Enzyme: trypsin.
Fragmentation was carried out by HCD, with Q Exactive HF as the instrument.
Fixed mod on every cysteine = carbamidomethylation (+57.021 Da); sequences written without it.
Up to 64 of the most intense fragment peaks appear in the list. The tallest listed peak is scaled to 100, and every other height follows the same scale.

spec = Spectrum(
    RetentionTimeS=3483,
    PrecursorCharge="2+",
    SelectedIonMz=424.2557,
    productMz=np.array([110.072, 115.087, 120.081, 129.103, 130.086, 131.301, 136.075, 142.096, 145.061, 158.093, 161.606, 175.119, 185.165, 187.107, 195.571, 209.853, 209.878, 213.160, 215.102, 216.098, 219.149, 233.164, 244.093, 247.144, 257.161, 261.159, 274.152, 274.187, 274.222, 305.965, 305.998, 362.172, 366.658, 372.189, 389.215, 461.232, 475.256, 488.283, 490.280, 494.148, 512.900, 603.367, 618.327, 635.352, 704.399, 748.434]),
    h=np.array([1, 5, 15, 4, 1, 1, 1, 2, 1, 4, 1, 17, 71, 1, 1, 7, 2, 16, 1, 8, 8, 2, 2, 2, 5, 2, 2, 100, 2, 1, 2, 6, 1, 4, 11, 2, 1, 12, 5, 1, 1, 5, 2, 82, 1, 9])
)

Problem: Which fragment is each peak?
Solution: 274.187 (y2); 635.352 (y5); 185.165 (a2); 175.119 (y1); 213.160 (b2); 120.081 (imm(F)); 488.283 (y4); 389.215 (y3); 748.434 (y6); 219.149 (FV-CO internal); 362.172 (FVD internal); 257.161 (y2-NH3); 158.093 (y1-NH3); 372.189 (y3-NH3); 618.327 (y5-NH3); 233.164 (IF-CO internal); 247.144 (FV internal); 261.159 (IF internal); 215.102 (VD internal); 187.107 (VD-CO internal); 475.256 (IFVD internal)

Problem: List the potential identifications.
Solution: VIFVDVR [confident]